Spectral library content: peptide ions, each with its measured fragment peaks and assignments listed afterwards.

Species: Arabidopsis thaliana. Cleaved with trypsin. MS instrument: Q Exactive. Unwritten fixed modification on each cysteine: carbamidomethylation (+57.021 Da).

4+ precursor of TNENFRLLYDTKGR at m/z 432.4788
360.233/20.52 <y3>, 370.199/12.59 <y6^2+>, 377.229/10.99, 436.507/21.40, 445.250/12.33, 461.292/45.53 <y4>
479.462/8.91, 490.026/17.94, 497.279/9.19, 504.272/19.47, 518.039/21.58, 522.044/100.00
531.271/9.32, 538.300/24.63, 541.312/55.03, 556.798/9.08, 576.316/45.14 <y5>, 590.838/10.23
596.006/9.01, 616.389/20.68, 627.343/9.39, 634.864/24.78 <y10^2+>, 662.362/9.15, 663.039/7.02
678.393/10.24, 691.884/38.38 <y11^2+>, 739.376/35.89 <y6>, 753.427/39.48, 756.395/18.02 <y12^2+>, 761.398/26.66
866.520/8.67, 922.474/11.44
Estimated confidence: confident, 99%

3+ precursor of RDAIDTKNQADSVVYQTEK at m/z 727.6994
377.209/24.00 <y3>, 449.229/44.90 <b8-17^2+>, 456.256/26.07 <b4>, 457.738/26.88 <b8^2+>, 505.255/13.81 <y4>, 521.769/19.10 <b9^2+>
549.274/12.70, 571.285/94.58 <b5>, 614.802/21.41 <b11^2+>, 628.308/11.07, 654.325/15.21 <b6-18>, 658.307/11.66 <b12^2+>
668.327/49.46 <y5>, 672.333/45.56 <b6>, 689.363/20.69, 722.026/100.00 <prec-17^3+>, 767.398/51.95 <y6>, 793.317/13.67
800.430/44.41 <b7>, 805.913/18.88 <y14^2+>, 866.457/25.02 <y7>, 914.466/13.39 <b8>, 953.493/60.40 <y8>, 1068.520/98.68 <y9>
1139.569/91.70 <y10>, 1267.613/49.41 <y11>
Estimated confidence: confident, 99%

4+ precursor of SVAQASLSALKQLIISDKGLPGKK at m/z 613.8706
429.281/22.22 <y4>, 465.279/7.05 <y9^2+>, 578.367/7.28 <y11^2+>, 586.838/4.54, 599.386/19.51 <y6>, 602.365/12.10
635.423/4.73, 637.398/3.95, 655.343/3.79, 666.076/20.39 <y19^3+>, 689.763/63.48 <y20^3+>, 697.384/3.96
700.306/3.65, 720.769/4.37, 726.773/57.67, 732.442/10.52 <y21^3+>, 744.441/6.40, 750.453/14.55
756.125/88.18 <y22^3+>, 762.985/15.08 <y14^2+>, 781.468/3.61, 799.469/3.88, 819.516/5.84 <y15^2+>, 841.517/8.05
855.040/12.79 <y16^2+>, 898.554/45.04 <y17^2+>, 911.546/8.39 <y9-18>, 929.542/36.74 <y9>, 955.095/28.39 <y18^2+>, 962.084/5.28
998.615/36.67 <y19^2+>, 1025.618/14.94 <y10-17>, 1034.136/100.00 <y20^2+>, 1042.629/36.79 <y10>, 1155.723/14.39 <y11>
Estimated confidence: confident, 99%

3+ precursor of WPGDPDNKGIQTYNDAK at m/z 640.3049
439.160/12.85, 447.210/8.89, 456.189/7.81 <b4>, 482.191/7.51 <int(PGDPD)>, 502.287/5.05, 516.774/8.72
547.338/24.17, 558.325/6.15, 578.273/27.34, 581.325/7.50, 590.333/49.22, 615.384/14.43
618.848/7.00, 626.319/19.04 <y11^2+>, 648.384/13.06, 688.319/16.06, 711.334/24.98 <y6>, 714.449/10.56
723.350/29.27 <y13-18^2+>, 732.364/100.00 <y13^2+>, 738.841/14.75, 765.360/11.21, 766.358/18.73, 784.396/8.43
789.878/16.72 <y14^2+>, 811.443/31.62, 818.380/18.47 <y15^2+>, 822.373/23.40 <y7-17>, 839.392/27.20 <y7>, 866.918/86.38 <y16^2+>
912.498/64.01, 922.454/28.74, 952.466/15.47 <y8>, 990.494/19.15, 1009.497/57.76 <y9>, 1025.576/11.61
1082.592/54.98
Estimated confidence: confident, 99%